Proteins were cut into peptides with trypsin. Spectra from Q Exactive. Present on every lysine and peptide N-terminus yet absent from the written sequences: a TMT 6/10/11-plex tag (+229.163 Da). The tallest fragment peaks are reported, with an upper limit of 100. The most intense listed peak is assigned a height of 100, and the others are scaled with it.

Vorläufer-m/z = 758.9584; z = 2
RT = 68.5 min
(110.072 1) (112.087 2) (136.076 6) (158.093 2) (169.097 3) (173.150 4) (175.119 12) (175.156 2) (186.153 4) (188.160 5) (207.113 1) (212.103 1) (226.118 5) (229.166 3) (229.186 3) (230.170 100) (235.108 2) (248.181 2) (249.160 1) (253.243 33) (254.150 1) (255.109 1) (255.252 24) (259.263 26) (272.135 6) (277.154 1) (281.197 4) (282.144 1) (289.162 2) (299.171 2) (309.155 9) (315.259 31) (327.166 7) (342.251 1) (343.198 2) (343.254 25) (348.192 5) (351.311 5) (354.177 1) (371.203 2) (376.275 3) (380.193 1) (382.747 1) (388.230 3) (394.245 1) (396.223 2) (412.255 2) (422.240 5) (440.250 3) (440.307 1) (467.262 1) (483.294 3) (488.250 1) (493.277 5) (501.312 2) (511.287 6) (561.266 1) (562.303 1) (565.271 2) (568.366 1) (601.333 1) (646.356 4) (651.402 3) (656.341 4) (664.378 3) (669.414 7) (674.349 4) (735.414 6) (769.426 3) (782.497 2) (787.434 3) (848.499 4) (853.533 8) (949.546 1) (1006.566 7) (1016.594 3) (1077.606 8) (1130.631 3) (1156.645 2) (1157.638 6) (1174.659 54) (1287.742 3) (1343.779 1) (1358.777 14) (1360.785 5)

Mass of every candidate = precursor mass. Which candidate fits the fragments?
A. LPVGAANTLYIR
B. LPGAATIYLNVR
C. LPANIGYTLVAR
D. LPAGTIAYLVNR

D
Match counts for b and y ions: 5 for A, 12 for B, 6 for C and 18 for D.

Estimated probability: 99%
Peaks accounted for: 112.09: immonium R-NH3 | 136.08: immonium Y | 158.09: y1-NH3 | 175.12: y1 | 226.12: int. PAG | 230.17: intact tag | 272.14: y2-NH3 | 289.16: y2 | 315.26: a1 | 327.17: int. PAGT | 343.20: int. AGTI | 343.25: b1 | 348.19: int. IAY | 371.20: y3-NH3 | 388.23: y3 | 440.25: int. PAGTI | 440.31: b2 | 501.31: y4 | 511.29: int. PAGTIA | 568.37: b4 | 651.40: b5-H2O | 664.38: y5 | 669.41: b5 | 735.41: y6 | 782.50: b6 | 848.50: y7 | 853.53: b7 | 949.55: y8 | 1006.57: y9 | 1016.59: b8 | 1077.61: y10 | 1156.65: y11-H2O | 1157.64: y11-NH3 | 1174.66: y11